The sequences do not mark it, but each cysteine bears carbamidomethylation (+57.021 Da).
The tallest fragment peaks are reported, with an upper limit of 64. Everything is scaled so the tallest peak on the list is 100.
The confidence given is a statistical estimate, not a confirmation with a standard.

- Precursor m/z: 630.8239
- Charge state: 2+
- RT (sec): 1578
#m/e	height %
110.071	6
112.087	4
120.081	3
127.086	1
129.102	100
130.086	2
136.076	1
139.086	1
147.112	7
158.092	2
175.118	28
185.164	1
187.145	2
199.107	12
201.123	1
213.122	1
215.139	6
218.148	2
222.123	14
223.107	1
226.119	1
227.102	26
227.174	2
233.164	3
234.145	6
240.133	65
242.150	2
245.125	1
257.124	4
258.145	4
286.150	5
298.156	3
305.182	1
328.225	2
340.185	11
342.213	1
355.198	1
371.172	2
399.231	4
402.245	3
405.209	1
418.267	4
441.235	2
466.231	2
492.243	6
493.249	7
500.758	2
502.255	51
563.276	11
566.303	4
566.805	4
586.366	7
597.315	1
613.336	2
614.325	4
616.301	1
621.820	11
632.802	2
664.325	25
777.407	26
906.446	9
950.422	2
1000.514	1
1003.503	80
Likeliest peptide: EKPELTASTER, 0.99
Modifications: none
Backbone bonds with an ion: 9 of 10
Protein's organism: Homo sapiens
Measured neutral mass: 1259.633 Da
Fragment ions: 175.118 [y1]; 405.209 [y3]; 492.243 [y4]; 563.276 [y5]; 664.325 [y6]; 777.407 [y7]; 906.446 [y8]; 1003.503 [y9]; 502.255 [y9(2+)]; 566.303 [y10(2+)]; 258.145 [b2]; 355.198 [b3]; 158.092 [y1-17]; 286.150 [y2-18]; 493.249 [y9-18(2+)]; 240.133 [b2-18]; 466.231 [b4-18]; 621.820 [parent-18(2+)]; 187.145 [LT-28 internal]; 199.107 [PE-28 internal]; 215.139 [LT internal]; 227.102 [PE internal]; 340.185 [PEL internal]; 441.235 [PELT internal]; 112.087 [imm. R-17]; 566.805 [y10(2+)+i]

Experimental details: The sample under study is from Homo sapiens. Sample details: strain: K562; treatment: none (nuclear proteome); extract: nuclear extract, FASP digest; method: label-free, SAX fractionation; fraction: SAX pH 11. The protease used was trypsin. The technique used to fragment the peptides was HCD.